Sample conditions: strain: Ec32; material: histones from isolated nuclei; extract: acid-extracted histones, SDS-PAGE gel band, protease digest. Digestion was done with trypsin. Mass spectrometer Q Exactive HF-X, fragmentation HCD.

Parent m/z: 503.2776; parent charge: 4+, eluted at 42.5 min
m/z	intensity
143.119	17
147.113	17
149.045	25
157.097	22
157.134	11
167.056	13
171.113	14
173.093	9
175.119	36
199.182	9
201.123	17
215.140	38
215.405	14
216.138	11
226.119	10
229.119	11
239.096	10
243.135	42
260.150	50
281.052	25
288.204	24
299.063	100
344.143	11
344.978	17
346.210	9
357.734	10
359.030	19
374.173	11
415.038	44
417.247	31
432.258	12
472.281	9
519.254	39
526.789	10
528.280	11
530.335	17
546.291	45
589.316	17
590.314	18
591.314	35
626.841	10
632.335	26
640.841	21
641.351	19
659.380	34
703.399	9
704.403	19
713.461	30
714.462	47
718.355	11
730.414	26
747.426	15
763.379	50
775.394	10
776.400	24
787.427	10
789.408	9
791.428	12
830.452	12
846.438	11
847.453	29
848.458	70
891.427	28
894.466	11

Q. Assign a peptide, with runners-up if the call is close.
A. VASKPTKDPQEVALEEIR (0.99)

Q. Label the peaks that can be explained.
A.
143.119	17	a2
147.113	17	?
149.045	25	?
157.097	22	?
157.134	11	?
167.056	13	?
171.113	14	b2
173.093	9	?
175.119	36	y1
199.182	9	?
201.123	17	?
215.140	38	?
215.405	14	?
216.138	11	?
226.119	10	?
229.119	11	?
239.096	10	?
243.135	42	?
260.150	50	?
281.052	25	?
288.204	24	y2
299.063	100	?
344.143	11	?
344.978	17	?
346.210	9	?
357.734	10	?
359.030	19	?
374.173	11	?
415.038	44	?
417.247	31	y3
432.258	12	?
472.281	9	?
519.254	39	?
526.789	10	b10++
528.280	11	y4-H2O
530.335	17	?
546.291	45	y4
589.316	17	?
590.314	18	?
591.314	35	b11++
626.841	10	?
632.335	26	b12-NH3++
640.841	21	?
641.351	19	?
659.380	34	y5
703.399	9	?
704.403	19	?
713.461	30	?
714.462	47	?
718.355	11	?
730.414	26	y6
747.426	15	?
763.379	50	?
775.394	10	?
776.400	24	?
787.427	10	?
789.408	9	?
791.428	12	?
830.452	12	?
846.438	11	?
847.453	29	?
848.458	70	?
891.427	28	?
894.466	11	?